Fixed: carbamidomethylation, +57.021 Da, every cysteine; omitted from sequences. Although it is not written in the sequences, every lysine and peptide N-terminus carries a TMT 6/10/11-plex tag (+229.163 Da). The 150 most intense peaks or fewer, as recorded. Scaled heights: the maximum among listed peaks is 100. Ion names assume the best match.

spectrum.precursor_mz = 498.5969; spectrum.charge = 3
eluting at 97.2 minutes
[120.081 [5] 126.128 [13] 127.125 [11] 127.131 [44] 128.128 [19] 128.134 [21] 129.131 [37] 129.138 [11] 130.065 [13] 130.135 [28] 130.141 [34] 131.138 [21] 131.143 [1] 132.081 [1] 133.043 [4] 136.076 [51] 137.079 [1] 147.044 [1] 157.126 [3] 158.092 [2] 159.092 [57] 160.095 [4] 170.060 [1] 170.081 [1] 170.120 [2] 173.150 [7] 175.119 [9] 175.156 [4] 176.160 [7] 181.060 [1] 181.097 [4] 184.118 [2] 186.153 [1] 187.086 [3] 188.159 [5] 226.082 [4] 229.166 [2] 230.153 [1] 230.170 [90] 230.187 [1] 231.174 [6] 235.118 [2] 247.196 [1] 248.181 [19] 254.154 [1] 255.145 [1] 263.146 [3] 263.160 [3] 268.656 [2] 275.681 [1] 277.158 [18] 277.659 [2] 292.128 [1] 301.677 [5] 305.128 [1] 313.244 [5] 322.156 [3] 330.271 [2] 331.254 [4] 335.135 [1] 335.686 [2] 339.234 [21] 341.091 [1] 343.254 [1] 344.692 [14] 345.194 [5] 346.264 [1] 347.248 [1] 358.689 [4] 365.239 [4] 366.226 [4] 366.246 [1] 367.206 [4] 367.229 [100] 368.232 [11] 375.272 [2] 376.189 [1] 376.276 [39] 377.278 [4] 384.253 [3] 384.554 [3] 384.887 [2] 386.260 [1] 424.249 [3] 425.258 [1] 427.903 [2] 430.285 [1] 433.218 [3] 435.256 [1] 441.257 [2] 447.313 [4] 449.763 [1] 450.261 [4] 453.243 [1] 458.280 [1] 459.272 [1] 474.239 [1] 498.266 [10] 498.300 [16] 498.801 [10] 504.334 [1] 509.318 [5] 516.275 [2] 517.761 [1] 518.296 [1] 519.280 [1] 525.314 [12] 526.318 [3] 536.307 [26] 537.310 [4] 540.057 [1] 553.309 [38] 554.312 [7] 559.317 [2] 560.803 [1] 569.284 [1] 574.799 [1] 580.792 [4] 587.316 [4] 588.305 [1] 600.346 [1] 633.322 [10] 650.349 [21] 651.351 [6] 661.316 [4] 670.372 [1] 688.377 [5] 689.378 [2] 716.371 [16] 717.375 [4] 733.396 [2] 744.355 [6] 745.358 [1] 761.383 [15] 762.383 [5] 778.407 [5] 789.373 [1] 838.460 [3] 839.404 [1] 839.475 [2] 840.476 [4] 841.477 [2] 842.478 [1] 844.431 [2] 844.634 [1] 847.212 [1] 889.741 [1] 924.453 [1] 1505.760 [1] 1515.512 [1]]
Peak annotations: 376.276 = y1 +K; 536.307 = y2 +C; 268.656 = y2^2; 650.349 = y3 +N; 778.407 = y4 +Q; 367.229 = b1 +H; 184.118 = b1^2; 553.309 = b2 +W; 277.158 = b2^2; 716.371 = b3 +Y; 358.689 = b3^2; 844.431 = b4 +Q; 518.296 = y2-H2O; 519.280 = y2-NH3; 633.322 = y3-NH3; 761.383 = y4-NH3; 924.453 = y5-NH3; 339.234 = a1; 525.314 = a2; 688.377 = a3; 292.128 = YQ internal; 133.043 = immonium C(cam); 136.076 = immonium Y; 159.092 = immonium W; 230.170 = cleaved tag; 126.128 = reporter ion; 127.125 = reporter ion; 127.131 = reporter ion; 128.128 = reporter ion; 128.134 = reporter ion; 129.131 = reporter ion; 129.138 = reporter ion; 130.135 = reporter ion; 130.141 = reporter ion; 131.138 = reporter ion; 131.143 = reporter ion; 137.079 = immonium Y 13C; 160.095 = immonium W 13C; 231.174 = cleaved tag 13C; 277.659 = b2^2 13C; 368.232 = b1 13C; 377.278 = y1 13C; 526.318 = a2 13C; 537.310 = y2 13C; 554.312 = b2 13C; 651.351 = y3 13C; 689.378 = a3 13C; 717.375 = b3 13C; 762.383 = y4-NH3 13C
Peptide call: HWYQNCK (high)
Modified residues: only the fixed ones
Elemental formula: C62[13C]8H102N16[15N]2O16S
Error: +2.5 ppm
Taxon: Homo sapiens
Measured neutral mass: 1492.769 Da

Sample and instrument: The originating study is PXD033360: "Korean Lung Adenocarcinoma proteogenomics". Sample organism: Homo sapiens. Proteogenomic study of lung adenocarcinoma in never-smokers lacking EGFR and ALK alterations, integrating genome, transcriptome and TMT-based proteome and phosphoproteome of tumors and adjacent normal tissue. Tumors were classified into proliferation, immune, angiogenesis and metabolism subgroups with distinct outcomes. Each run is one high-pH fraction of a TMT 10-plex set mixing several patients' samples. Conditions of this sample: material: lung tissue; clinical group: never-smoker lung adenocarcinoma without EGFR or ALK alteration; extract: tryptic peptides, high-pH reversed-phase fraction, global proteome; fraction: 13. Proteins were subjected to digestion with trypsin. Spectra from Q Exactive, fragmentation method HCD.